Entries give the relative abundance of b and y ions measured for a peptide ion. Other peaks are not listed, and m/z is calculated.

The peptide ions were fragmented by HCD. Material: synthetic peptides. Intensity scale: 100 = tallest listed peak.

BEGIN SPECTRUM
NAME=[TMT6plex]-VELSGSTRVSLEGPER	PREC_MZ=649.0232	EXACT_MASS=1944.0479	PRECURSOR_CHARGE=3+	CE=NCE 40
# M/Z  Height [%]  ion
175.119  100  y1
304.162  4  y2
329.239  24  b1
401.214  8  y3
458.236  83  y4
521.786  4  y9^2
530.303  17  b8^2
571.365  24  b3
572.309  3  y10^2
579.838  3  b9^2
587.278  21  y5
615.826  1  y11^2
623.354  14  b10^2
644.336  4  y12^2
658.397  20  b4
679.896  15  b11^2
687.852  8  y13^2
700.362  17  y6
715.419  25  b5
744.417  61  b12^2
772.928  46  b13^2
787.394  56  y7
802.451  21  b6
808.916  21  y15^2
821.454  3  b14^2
885.975  25  b15^2
886.463  55  y8
903.498  7  b7
1042.564  15  y9
1230.644  1  y11
1287.665  1  y12
1616.824  1  y15
END SPECTRUM

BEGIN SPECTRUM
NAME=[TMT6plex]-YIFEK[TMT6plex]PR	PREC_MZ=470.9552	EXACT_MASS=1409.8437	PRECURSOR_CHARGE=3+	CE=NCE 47
# M/Z  Height [%]  ion
175.119  55  y1
272.172  39  y2
315.218  9  y3^2
393.234  100  b1
453.274  11  y5^2
506.318  60  b2
509.816  13  y6^2
653.386  27  b3
782.429  24  b4
905.541  14  y5
1018.625  7  y6
END SPECTRUM

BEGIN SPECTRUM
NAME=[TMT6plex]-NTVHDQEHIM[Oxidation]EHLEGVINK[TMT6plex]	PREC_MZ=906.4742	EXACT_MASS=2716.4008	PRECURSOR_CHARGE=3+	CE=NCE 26
# M/Z  Height [%]  ion
344.213  17  b1
376.276  89  y1
398.711  11  b5^2
445.261  28  b2
462.740  11  b6^2
490.319  67  y2
527.262  33  b7^2
544.329  39  b3
569.843  22  y8^2
595.791  100  b8^2
603.403  72  y3
652.333  33  b9^2
681.388  28  b4
702.471  17  y4
707.882  11  y10^2
725.851  22  b10^2
759.493  94  y5
764.424  11  y11^2
790.372  28  b11^2
796.415  78  b5
832.953  11  y12^2
858.902  22  b12^2
888.535  100  y6
897.474  44  y13^2
915.444  11  b13^2
924.474  28  b6
979.965  11  b14^2
1001.619  67  y7
1008.476  11  b15^2
1053.516  67  b7
1058.010  6  b16^2
1087.547  11  y16^2
1114.552  6  b17^2
1138.678  39  y8
1171.573  11  b18^2
1190.575  33  b8
1267.721  17  y9
1303.659  22  b9
END SPECTRUM

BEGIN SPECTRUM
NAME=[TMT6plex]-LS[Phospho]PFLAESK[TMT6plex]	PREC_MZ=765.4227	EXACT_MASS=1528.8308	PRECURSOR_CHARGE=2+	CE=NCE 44
# M/Z  Height [%]  ion
332.197  2  y4^2
343.254  100  b1
376.276  60  y1
463.308  91  y2
510.253  5  b2
592.350  41  y3
663.387  62  y4
754.374  2  b4
776.472  25  y5
923.540  10  y6
1020.593  29  y7
END SPECTRUM

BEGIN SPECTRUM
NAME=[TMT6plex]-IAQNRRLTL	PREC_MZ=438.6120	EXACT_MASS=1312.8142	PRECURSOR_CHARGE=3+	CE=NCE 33
# M/Z  Height [%]  ion
132.102  74  y1
233.150  53  y2
329.722  6  y5^2
343.254  100  b1
386.743  6  y6^2
406.751  25  b5^2
414.291  98  b2
484.801  11  b6^2
486.291  47  y8^2
502.335  21  y4
542.350  36  b3
591.867  6  b8^2
656.393  6  b4
END SPECTRUM

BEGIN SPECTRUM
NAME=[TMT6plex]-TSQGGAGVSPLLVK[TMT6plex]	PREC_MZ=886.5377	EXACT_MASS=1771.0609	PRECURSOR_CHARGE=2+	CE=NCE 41
# M/Z  Height [%]  ion
331.218  38  b1
376.276  100  y1
418.250  32  b2
475.344  49  y2
546.308  29  b3
588.428  35  y3
603.330  20  b4
660.351  36  b5
701.512  4  y4
731.389  38  b6
788.410  91  b7
798.565  40  y5
885.597  19  y6
887.478  48  b8
974.510  52  b9
1041.687  4  y8
1071.563  4  b10
1112.724  2  y9
1169.745  2  y10
1184.647  17  b11
1226.767  4  y11
1297.731  9  b12
1396.800  2  b13
1441.858  1  y13
END SPECTRUM

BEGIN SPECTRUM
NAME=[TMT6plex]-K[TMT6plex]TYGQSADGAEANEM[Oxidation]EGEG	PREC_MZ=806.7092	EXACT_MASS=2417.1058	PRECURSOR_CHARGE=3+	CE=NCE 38
# M/Z  Height [%]  ion
205.082  2  y2
344.742  4  b2^2
426.273  2  b3^2
454.784  5  b4^2
518.813  19  b5^2
538.181  2  y5
562.329  20  b6^2
587.428  9  b1
597.848  19  b7^2
655.361  97  b8^2
683.872  95  b9^2
688.476  3  b2
719.391  78  b10^2
783.912  100  b11^2
819.430  42  b12^2
851.539  5  b3
876.452  22  b13^2
908.561  4  b4
940.973  8  b14^2
1036.619  6  b5
1123.651  2  b6
1194.688  3  b7
1309.715  3  b8
1437.774  3  b10
END SPECTRUM